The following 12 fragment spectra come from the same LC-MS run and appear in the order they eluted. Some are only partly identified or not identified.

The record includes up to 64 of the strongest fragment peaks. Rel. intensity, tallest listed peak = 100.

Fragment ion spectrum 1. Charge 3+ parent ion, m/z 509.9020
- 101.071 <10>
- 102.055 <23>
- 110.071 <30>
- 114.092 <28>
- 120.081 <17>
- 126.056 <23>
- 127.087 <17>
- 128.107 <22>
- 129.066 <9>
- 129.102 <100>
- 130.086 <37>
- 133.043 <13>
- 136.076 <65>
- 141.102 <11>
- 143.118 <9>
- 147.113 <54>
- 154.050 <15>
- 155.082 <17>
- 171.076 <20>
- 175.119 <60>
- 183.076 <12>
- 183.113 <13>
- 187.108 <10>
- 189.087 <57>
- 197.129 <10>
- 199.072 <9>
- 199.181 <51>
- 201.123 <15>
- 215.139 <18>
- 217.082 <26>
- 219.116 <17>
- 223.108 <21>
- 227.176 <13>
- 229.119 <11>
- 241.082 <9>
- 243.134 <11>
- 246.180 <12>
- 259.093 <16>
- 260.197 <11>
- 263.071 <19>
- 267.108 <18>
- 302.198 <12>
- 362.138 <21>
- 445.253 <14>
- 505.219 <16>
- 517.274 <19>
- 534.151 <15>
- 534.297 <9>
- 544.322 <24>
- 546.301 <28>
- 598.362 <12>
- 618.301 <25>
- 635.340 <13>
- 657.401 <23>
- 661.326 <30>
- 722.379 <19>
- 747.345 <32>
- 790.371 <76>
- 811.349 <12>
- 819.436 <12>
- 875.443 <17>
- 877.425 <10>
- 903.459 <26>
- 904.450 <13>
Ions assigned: none
Shortlist: unknown

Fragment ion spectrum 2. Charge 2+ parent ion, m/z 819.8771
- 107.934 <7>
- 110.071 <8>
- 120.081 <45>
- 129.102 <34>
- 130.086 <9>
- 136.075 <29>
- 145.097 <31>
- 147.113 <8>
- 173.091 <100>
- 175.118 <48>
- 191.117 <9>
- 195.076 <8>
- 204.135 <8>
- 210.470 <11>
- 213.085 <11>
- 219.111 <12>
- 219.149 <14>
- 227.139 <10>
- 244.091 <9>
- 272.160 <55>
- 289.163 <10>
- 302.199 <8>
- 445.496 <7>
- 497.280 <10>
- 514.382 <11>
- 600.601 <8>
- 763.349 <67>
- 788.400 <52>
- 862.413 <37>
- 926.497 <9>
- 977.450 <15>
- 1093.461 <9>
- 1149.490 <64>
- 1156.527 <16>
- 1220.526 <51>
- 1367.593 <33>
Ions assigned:
mz,ion
175.12,y(1)
289.16,y(2)
763.35,y(7)
862.41,y(8)
977.45,y(9)
1149.49,y(11)
1220.53,y(12)
1367.59,y(13)
173.09,b(2)
272.16,b(3)
145.10,a(2)
191.12,int. FA-CO
219.11,int. FA
244.09,int. AGN(deam)
120.08,immonium F
Shortlist:
* TAVFAGN(deam)DVGGTC(cam)VNR, probability 95%
Mods: deamidation on N7 and carbamidomethylation on C13
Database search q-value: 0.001
Organism: Phaeodactylum tricornutum
Order taken from the database: T1-A2, G6-N7, G10-V14

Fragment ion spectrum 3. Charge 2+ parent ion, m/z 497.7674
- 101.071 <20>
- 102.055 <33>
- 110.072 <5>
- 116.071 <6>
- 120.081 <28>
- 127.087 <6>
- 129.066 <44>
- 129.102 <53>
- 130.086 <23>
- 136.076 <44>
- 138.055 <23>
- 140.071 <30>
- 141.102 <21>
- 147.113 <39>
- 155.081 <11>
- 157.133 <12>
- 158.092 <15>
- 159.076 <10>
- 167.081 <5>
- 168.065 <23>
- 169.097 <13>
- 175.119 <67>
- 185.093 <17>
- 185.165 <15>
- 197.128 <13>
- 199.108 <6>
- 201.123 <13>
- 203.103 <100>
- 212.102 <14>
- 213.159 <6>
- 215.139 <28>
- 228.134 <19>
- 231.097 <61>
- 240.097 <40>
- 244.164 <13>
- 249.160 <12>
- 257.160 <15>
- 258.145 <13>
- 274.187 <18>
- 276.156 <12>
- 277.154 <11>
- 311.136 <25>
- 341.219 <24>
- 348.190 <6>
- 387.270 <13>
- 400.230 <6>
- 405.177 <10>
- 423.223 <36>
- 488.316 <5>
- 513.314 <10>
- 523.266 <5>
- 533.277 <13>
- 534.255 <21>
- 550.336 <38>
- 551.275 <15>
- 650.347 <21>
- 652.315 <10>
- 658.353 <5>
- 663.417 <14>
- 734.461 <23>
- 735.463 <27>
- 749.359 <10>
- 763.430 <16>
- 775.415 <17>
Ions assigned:
mz,ion
147.11,y(1)
276.16,y(2)
423.22,y(3)
551.28,y(4)
650.35,y(5)
763.43,y(6)
231.10,b(2)
129.10,y(1)-H2O
130.09,y(1)-NH3
258.15,y(2)-H2O
533.28,y(4)-H2O
534.26,y(4)-NH3
203.10,a(2)
341.22,int. LVQ
405.18,int. QFE
101.07,immonium Q
102.06,immonium E
120.08,immonium F
Shortlist:
* TELVQFEK picked at isotope +1, probability 99%
Mods: none
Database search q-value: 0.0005
Organism: Phaeodactylum tricornutum
Order taken from the database: T1-E2

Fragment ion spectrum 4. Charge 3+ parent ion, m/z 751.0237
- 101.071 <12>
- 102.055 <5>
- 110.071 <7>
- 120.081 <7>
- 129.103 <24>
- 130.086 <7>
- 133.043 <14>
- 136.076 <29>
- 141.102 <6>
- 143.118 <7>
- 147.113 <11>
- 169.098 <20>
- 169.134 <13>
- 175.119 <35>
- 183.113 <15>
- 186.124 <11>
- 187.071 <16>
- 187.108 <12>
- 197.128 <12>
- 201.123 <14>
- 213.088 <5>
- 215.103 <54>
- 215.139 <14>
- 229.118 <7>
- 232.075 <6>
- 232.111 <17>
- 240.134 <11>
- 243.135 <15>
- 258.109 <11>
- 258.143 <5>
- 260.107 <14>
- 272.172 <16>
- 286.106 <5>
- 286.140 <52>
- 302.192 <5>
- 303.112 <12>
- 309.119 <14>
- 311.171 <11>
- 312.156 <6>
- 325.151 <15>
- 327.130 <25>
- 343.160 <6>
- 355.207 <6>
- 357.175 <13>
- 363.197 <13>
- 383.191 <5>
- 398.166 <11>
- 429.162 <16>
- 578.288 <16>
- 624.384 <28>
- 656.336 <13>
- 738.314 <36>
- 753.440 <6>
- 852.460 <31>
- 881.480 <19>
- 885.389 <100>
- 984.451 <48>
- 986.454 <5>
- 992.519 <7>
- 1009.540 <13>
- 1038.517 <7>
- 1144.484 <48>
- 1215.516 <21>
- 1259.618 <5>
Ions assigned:
mz,ion
147.11,y(1)
355.21,y(3)
656.34,y(6)
852.46,y(8)
1038.52,y(10)
229.12,b(2)
343.16,b(3)
129.10,y(1)-H2O
130.09,y(1)-NH3
325.15,b(3)-H2O
102.06,a(1)
201.12,a(2)
110.07,immonium H
Shortlist:
* EVNVNDPSEDLGEPVATEHAK picked at isotope +1, probability 90%
Mods: none
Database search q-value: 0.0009
Organism: Phaeodactylum tricornutum
Order taken from the database: E1-V2, V4-L11, G12-E13, P14-V15, A16-E18, H19-A20

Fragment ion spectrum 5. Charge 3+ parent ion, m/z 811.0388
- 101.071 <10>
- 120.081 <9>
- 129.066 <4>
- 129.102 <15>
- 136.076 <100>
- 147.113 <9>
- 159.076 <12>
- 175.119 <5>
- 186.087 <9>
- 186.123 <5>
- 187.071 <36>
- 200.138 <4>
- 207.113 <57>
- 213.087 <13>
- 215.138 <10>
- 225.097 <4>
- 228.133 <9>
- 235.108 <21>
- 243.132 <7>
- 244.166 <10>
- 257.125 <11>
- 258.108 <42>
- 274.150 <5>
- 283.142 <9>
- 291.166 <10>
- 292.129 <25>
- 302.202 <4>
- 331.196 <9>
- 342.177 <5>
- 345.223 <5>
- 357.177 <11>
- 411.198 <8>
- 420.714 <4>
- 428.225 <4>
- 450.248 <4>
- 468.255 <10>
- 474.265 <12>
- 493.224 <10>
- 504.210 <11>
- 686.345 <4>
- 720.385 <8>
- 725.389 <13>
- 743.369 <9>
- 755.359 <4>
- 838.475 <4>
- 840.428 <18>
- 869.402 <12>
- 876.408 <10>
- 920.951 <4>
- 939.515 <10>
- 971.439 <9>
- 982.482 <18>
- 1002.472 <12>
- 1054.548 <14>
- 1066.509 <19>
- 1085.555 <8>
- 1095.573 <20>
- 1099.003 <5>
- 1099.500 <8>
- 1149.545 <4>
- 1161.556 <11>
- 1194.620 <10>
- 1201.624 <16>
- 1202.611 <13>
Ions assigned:
mz,ion
175.12,y(1)
345.22,y(3)
474.27,y(4)
686.35,y(6)
743.37,y(7)
840.43,y(8)
420.71,y(8) 2+
1161.56,y(11)
235.11,b(2)
292.13,b(3)
207.11,a(2)
468.26,int. VRPD
136.08,immonium Y
Shortlist:
* AYGAYEM(ox)VRPDGTYPGPDELGR picked at isotope +1, probability 90%
Mods: oxidation on M7
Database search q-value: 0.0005
Organism: Phaeodactylum tricornutum
Order taken from the database: A1-Y2, A4-D11, G12-Y14, P17-D18, L20-G21

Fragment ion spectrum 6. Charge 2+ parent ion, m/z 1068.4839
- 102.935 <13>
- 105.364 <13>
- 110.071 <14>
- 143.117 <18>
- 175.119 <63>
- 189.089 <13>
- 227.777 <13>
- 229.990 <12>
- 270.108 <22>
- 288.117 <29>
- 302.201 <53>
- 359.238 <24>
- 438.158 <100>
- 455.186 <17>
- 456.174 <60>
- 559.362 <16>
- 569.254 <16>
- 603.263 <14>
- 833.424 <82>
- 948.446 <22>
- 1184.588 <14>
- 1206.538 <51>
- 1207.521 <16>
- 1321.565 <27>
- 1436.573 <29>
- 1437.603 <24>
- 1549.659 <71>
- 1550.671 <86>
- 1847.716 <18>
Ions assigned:
mz,ion
175.12,y(1)
359.24,y(3)
559.36,y(5)
833.42,y(8)
948.45,y(9)
1206.54,y(11)
1321.57,y(12)
1436.57,y(13)
1549.66,y(14)
1847.72,b(18)
270.11,b(3)-NH3
455.19,b(5)-H2O
456.17,b(5)-NH3
569.25,b(6)-NH3
288.12,int. GTE
1550.67,y(14) 13C
Shortlist:
* QGTEGILDDEEDGGC(cam)TVAIR picked at isotope +1, probability 90%
Mods: carbamidomethylation on C15
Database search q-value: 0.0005
Organism: Phaeodactylum tricornutum
Order taken from the database: Q1-I6, G13-C15, T16-V17

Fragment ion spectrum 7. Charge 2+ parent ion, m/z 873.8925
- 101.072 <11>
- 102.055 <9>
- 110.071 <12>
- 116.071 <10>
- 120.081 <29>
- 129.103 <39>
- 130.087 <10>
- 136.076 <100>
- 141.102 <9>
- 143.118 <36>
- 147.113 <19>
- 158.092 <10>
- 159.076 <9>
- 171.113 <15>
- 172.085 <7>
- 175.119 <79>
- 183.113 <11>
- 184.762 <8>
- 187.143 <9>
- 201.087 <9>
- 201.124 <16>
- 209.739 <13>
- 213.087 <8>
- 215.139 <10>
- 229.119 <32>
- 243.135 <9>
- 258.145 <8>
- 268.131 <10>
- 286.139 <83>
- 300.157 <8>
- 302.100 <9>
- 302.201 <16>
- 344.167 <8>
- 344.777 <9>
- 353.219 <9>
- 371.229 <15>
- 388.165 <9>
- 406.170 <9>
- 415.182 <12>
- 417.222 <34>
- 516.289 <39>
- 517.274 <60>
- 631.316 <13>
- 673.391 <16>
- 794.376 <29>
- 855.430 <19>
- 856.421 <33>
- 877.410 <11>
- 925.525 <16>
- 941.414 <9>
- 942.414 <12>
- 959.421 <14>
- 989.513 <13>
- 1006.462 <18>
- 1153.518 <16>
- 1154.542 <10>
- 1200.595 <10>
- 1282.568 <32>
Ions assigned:
mz,ion
175.12,y(1)
417.22,y(4)
516.29,y(5)
631.32,y(6)
794.38,y(7)
941.41,y(8)
229.12,b(2)
286.14,b(3)
158.09,y(1)-NH3
877.41,y(8)-CH4SO
1006.46,y(9)-CH4SO
1282.57,y(11)-CH4SO
268.13,b(3)-H2O
201.12,a(2)
258.15,a(3)
143.12,int. GI-CO
171.11,int. GI
215.14,int. IE-CO
243.14,int. IE
300.16,int. GIE
415.18,int. DGIE
101.07,immonium Q
102.06,immonium E
120.08,immonium F
136.08,immonium Y
942.41,y(8) 13C
Shortlist:
* IDGIEFEM(ox)YDVGGQR picked at isotope +2, probability 90%
Mods: oxidation on M8
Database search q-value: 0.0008
Organism: Phaeodactylum tricornutum
Order taken from the database: I1-D2, I4-E7, G12-Q14

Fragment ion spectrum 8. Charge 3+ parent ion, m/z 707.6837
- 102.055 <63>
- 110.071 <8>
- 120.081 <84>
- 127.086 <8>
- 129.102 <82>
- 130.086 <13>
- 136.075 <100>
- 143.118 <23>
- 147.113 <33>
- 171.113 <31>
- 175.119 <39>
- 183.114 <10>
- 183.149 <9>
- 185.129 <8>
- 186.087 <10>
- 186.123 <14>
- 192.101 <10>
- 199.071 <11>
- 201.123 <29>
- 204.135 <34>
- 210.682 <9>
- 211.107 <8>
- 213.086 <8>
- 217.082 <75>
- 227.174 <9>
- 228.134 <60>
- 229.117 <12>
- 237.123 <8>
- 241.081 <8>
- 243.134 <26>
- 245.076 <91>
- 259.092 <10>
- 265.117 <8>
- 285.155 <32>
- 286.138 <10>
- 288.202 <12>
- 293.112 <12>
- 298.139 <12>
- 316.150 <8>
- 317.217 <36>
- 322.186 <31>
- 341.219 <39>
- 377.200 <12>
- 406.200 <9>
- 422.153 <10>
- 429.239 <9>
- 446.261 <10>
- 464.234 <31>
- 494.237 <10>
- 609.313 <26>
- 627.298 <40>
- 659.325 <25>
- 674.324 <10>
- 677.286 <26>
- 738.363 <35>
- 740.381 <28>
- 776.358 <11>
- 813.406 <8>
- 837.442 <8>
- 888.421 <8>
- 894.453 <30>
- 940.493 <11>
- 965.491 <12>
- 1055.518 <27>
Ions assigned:
mz,ion
147.11,y(1)
204.14,y(2)
317.22,y(3)
446.26,y(4)
609.31,y(5)
738.36,y(6)
837.44,y(7)
894.45,y(8)
965.49,y(9)
674.32,y(19) 3+
171.11,b(2)
285.16,b(3)
129.10,y(1)-H2O
130.09,y(1)-NH3
186.12,y(2)-H2O
429.24,y(4)-NH3
143.12,a(2)
228.13,int. AGV
286.14,int. GVE
422.15,int. EYE
102.06,immonium E
136.08,immonium Y
Shortlist:
* VANVEDVGLEEAGVEYELGK picked at isotope +1, probability 95%
Mods: none
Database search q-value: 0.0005
Organism: Phaeodactylum tricornutum
Order taken from the database: V4-E11

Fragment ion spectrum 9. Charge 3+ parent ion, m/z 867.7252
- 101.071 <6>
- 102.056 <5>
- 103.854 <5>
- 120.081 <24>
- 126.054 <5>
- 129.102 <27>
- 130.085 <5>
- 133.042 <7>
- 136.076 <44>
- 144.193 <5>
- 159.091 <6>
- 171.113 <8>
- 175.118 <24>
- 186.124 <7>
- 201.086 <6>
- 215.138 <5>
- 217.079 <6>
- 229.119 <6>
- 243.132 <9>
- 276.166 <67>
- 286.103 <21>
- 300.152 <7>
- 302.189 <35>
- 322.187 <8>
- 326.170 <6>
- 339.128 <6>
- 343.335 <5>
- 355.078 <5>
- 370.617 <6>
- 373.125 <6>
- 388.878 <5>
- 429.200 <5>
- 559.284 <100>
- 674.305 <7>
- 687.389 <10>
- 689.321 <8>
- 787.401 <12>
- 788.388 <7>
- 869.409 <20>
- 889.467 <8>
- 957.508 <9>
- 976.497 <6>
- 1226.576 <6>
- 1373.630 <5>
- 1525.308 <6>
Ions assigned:
mz,ion
175.12,y(1)
276.17,y(2)
559.28,y(5)
674.31,y(6)
787.40,y(7)
957.51,y(9)
1373.63,y(12)
217.08,b(2)
1226.58,y(22)-H2O 2+
286.10,b(3)-H2O
102.06,a(1)
171.11,int. GI
229.12,int. ID
326.17,int. IDP
136.08,immonium Y
159.09,immonium W
Shortlist:
* ESSAYYSTSHLWDDGIIDPADTR picked at isotope +2, probability 90%
Mods: none
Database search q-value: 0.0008
Organism: Phaeodactylum tricornutum
Order taken from the database: E1-S2, S3-L11, W12-D14, G15-I16, P19-D21

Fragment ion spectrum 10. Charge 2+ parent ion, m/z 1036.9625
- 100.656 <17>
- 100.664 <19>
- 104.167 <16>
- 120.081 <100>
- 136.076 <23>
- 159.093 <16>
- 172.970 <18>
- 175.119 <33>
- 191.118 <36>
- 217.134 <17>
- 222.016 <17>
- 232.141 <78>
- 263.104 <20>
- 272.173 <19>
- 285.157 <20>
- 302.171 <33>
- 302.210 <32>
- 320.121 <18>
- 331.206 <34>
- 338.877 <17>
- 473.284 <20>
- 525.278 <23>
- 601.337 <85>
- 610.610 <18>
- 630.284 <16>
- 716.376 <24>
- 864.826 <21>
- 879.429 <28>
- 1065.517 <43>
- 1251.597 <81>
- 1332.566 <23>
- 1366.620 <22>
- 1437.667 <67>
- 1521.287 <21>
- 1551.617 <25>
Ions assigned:
mz,ion
175.12,y(1)
232.14,y(2)
331.21,y(3)
473.28,y(5)
601.34,y(6)
716.38,y(7)
879.43,y(8)
1065.52,y(9)
1251.60,y(10)
1366.62,y(11)
1437.67,y(12)
191.12,a(2)
263.10,int. FD
120.08,immonium F
136.08,immonium Y
159.09,immonium W
Shortlist:
* AFDTAEADWWYDQAAVGR picked at isotope +1, probability 99%
Mods: none
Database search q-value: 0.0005
Organism: Phaeodactylum tricornutum
Order taken from the database: A1-E6

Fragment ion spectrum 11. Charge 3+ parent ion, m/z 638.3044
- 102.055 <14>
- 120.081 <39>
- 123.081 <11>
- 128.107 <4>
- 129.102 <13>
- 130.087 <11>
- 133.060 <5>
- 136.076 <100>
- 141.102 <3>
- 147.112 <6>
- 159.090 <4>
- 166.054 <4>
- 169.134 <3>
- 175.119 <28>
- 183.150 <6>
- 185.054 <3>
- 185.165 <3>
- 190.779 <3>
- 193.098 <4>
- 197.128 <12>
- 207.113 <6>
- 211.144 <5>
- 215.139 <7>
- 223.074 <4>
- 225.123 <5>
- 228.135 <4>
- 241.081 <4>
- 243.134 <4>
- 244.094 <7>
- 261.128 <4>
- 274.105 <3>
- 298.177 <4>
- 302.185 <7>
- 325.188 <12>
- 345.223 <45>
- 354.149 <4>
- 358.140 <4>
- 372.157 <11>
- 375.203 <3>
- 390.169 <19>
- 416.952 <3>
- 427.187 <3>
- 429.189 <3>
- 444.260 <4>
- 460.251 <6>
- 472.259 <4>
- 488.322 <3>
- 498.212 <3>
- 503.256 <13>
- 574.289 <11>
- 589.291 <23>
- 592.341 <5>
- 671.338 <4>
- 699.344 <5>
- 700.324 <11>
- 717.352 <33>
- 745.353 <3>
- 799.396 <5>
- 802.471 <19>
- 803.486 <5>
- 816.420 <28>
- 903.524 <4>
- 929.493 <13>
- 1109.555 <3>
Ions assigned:
mz,ion
147.11,y(1)
592.34,y(5)
802.47,y(7)
903.52,y(8)
244.09,b(2)
358.14,b(3)
129.10,y(1)-H2O
130.09,y(1)-NH3
325.19,int. PLN
375.20,int. LNF
102.06,immonium E
120.08,immonium F
136.08,immonium Y
Shortlist:
* DQNTEEEYTPLNFLAK picked at isotope +1, probability 70%
* none of these, probability 30%

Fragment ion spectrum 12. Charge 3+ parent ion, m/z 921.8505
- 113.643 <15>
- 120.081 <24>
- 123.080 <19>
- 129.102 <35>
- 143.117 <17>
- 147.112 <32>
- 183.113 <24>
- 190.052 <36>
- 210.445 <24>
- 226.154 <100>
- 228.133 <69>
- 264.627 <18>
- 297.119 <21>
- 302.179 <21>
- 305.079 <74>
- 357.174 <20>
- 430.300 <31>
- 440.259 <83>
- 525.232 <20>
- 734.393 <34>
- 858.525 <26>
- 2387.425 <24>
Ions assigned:
mz,ion
147.11,y(1)
430.30,y(4)
858.53,y(8)
228.13,b(2)
357.17,b(3)
129.10,y(1)-H2O
525.23,b(5)-H2O
Shortlist:
* LNEADGLGIAPKPLSAEQVSDLIAVLK picked at isotope +2, probability 60%
* none of these, probability 40%

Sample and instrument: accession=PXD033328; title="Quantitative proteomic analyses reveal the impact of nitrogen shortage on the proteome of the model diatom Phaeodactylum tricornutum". The sample was prepared from Phaeodactylum tricornutum. The study provides a reference proteome of the model diatom Phaeodactylum tricornutum under nitrogen shortage. Cells were grown for 7 days in triplicate flasks in nitrogen-rich (10N10P) or nitrate-free (00N10P) artificial seawater medium, and proteomes were compared by label-free quantitative proteomics. Sample conditions: strain: Pt1 CCMP2561; material: cells; time: 7 days. Enzyme: trypsin. Instrument: Q Exactive HF (fragmentation by HCD).